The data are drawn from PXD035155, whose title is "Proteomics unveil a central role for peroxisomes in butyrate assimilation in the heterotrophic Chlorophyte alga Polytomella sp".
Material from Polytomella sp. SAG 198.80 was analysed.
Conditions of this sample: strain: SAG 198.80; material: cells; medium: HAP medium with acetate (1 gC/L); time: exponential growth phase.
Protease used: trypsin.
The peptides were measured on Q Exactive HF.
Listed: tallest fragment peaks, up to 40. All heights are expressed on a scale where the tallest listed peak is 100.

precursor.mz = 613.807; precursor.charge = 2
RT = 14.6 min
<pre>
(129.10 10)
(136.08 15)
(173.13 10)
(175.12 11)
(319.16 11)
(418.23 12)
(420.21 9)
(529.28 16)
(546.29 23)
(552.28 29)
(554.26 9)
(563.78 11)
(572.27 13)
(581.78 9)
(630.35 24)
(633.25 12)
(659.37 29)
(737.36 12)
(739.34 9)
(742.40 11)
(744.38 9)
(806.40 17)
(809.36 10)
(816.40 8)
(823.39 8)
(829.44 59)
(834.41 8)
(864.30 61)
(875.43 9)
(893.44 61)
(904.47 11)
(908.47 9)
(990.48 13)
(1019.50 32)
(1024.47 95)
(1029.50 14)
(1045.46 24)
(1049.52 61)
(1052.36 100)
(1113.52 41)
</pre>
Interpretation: IGYSM(+15.99)IQAAEK
Reliability: 0.99
Matched intensity: 37%
From protein: Cysteine synthase (A6XGU9)
Order not fixed by the main ion series: G2-Y3, A8-K11
Annotation:
<pre>
(129.10 10) y1-18
(136.08 15) imm. Y
(173.13 10) unknown
(175.12 11) unknown
(319.16 11) unknown
(418.23 12) y4
(420.21 9) unknown
(529.28 16) unknown
(546.29 23) y5
(552.28 29) unknown
(554.26 9) unknown
(563.78 11) unknown
(572.27 13) unknown
(581.78 9) unknown
(630.35 24) unknown
(633.25 12) unknown
(659.37 29) y6
(737.36 12) unknown
(739.34 9) unknown
(742.40 11) y7-64
(744.38 9) unknown
(806.40 17) y7
(809.36 10) unknown
(816.40 8) unknown
(823.39 8) unknown
(829.44 59) y8-64
(834.41 8) unknown
(864.30 61) unknown
(875.43 9) y8-18
(893.44 61) y8
(904.47 11) unknown
(908.47 9) unknown
(990.48 13) unknown
(1019.50 32) unknown
(1024.47 95) unknown
(1029.50 14) unknown
(1045.46 24) unknown
(1049.52 61) y10-64
(1052.36 100) unknown
(1113.52 41) y10
</pre>